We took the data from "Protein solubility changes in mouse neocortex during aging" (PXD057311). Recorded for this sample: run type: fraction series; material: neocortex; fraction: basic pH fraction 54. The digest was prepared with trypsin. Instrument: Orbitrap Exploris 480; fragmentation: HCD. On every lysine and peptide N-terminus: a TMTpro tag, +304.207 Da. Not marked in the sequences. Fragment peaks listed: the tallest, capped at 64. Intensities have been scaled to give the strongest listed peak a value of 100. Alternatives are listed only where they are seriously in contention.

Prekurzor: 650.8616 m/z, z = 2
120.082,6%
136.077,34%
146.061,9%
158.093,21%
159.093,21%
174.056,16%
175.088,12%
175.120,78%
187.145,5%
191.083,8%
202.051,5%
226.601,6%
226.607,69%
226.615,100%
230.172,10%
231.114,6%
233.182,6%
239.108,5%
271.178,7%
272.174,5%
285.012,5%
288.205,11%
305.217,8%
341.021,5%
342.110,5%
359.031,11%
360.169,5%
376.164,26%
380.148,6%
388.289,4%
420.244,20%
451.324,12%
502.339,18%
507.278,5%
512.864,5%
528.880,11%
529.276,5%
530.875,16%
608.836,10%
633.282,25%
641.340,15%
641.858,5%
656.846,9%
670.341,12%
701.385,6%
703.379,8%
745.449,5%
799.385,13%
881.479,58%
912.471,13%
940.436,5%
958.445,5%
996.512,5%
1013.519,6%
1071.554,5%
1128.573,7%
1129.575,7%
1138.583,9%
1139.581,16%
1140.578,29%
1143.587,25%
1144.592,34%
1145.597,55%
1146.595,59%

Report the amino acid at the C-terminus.
Arginine, i.e. R.

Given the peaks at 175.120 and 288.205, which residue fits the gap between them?
The two peaks differ by 113.085; this matches leucine or isoleucine (L/I), residue mass 113.084.

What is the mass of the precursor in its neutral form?
1299.709 Da; that is (m/z − 1.00728) times 2.

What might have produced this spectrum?
DSYELTLR (99%)

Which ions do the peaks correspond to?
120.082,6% none
136.077,34% imm. Y
146.061,9% none
158.093,21% y1-17
159.093,21% none
174.056,16% none
175.088,12% none
175.120,78% y1
187.145,5% none
191.083,8% none
202.051,5% none
226.601,6% none
226.607,69% none
226.615,100% none
230.172,10% none
231.114,6% none
233.182,6% none
239.108,5% none
271.178,7% y2-17
272.174,5% none
285.012,5% none
288.205,11% y2
305.217,8% whole tag
341.021,5% none
342.110,5% none
359.031,11% none
360.169,5% none
376.164,26% none
380.148,6% int. SYE
388.289,4% none
420.244,20% b1
451.324,12% none
502.339,18% y4
507.278,5% b2
512.864,5% none
528.880,11% none
529.276,5% none
530.875,16% none
608.836,10% none
633.282,25% none
641.340,15% none
641.858,5% prec-18^2
656.846,9% none
670.341,12% b3
701.385,6% none
703.379,8% none
745.449,5% none
799.385,13% b4
881.479,58% y7
912.471,13% b5
940.436,5% none
958.445,5% none
996.512,5% none
1013.519,6% b6
1071.554,5% none
1128.573,7% none
1129.575,7% none
1138.583,9% none
1139.581,16% none
1140.578,29% none
1143.587,25% none
1144.592,34% none
1145.597,55% none
1146.595,59% none

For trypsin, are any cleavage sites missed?
Zero missed sites.

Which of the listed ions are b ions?
b1, b2, b3, b4, b5 and b6.

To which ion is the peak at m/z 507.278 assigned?
m/z 507.278, ion b2, the first 2 residues (DS), charge 1+.

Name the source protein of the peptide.
Protocadherin 7 (Pcdh7, A0A0A6YY83), residues 272 to 279.